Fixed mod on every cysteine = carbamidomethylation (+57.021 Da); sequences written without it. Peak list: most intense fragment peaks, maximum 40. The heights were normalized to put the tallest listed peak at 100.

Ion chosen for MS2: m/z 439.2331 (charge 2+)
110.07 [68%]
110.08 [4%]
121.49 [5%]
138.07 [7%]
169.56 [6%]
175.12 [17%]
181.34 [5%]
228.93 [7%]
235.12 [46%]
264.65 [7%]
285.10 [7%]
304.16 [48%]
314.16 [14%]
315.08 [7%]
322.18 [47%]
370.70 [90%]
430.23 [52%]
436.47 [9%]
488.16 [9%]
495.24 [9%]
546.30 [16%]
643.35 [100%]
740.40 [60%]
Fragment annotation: 175.12 -> y1 +R, 304.16 -> y2 +E, 546.30 -> y4 +LE, 643.35 -> y5 +P, 322.18 -> y5^2, 740.40 -> y6 +P, 370.70 -> y6^2, 235.12 -> b2 +HP, 314.16 -> b3-18, 430.23 -> precursor-18^2, 110.07 -> imm(H)
Candidate sequences:
1. HPPLEER: 98%
Molecular formula: C38H60N12O12; Precursor mass error: +7.2 ppm; Matched intensity: 87%; From protein: Protein N-terminal asparagine amidohydrolase (NTAN1, Q96AB6); Measured neutral mass: 876.452 Da; Residues the ladder does not order: L4-E5

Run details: The biological material was derived from Homo sapiens. Fragmentation method: HCD.